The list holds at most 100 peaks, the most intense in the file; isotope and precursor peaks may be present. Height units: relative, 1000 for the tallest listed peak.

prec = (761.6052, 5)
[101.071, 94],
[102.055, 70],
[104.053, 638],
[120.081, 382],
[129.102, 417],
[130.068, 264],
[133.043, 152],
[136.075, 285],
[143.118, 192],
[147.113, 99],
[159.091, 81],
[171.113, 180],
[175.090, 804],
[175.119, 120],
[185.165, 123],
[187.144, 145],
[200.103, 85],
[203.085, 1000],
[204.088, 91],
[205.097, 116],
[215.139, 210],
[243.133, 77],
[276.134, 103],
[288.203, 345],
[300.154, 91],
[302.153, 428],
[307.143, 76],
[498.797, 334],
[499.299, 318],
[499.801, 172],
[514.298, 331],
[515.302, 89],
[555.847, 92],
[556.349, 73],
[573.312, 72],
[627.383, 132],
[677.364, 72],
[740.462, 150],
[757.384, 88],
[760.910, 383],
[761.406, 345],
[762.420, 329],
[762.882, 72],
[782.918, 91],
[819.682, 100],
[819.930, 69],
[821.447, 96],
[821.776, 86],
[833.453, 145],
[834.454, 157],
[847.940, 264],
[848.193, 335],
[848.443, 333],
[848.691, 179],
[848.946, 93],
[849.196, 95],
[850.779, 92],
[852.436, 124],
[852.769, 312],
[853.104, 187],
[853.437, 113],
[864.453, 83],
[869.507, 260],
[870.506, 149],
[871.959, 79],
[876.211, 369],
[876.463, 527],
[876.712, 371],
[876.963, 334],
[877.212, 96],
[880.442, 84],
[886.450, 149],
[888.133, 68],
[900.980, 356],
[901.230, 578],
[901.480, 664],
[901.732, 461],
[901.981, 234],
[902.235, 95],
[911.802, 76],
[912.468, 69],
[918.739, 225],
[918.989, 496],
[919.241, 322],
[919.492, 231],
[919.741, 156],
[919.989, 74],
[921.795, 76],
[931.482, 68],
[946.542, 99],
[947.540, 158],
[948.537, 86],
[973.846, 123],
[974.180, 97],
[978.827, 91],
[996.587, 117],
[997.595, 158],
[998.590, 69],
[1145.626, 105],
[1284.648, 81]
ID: MAVLNEQVKEAEGSSAEYKKEIEELKELLPEIR picked at isotope +1 (0.85)
Modifications: none
Formula: C166H276N42O57S
Monoisotopic mass: 3801.9710 Da
Bonds covered: 10 of 32
Protein: Nuclear autoantigenic sperm protein (NASP, P49321)
Protein's organism: Homo sapiens
Measured neutral mass: 3802.990 Da (M+1 peak)
Order taken from the database: M1-A2, L4-E24, P30-E31
Interpreted peaks: 101.071 -> imm. Q, 102.055 -> imm. E, 104.053 -> imm. M, 136.075 -> imm. Y, 175.090 -> a(2), 175.119 -> y(1), 203.085 -> b(2), 204.088 -> b(2) isotope, 288.203 -> y(2), 302.153 -> b(3), 514.298 -> y(4), 515.302 -> y(4) isotope, 555.847 -> y(9)++, 556.349 -> y(9)++ isotope, 627.383 -> y(5), 740.462 -> y(6), 869.507 -> y(7), 870.506 -> y(7) isotope, 997.595 -> y(8), 998.590 -> y(8) isotope

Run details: Organism(s): Homo sapiens. Protease: trypsin. Precursor fragmentation: HCD.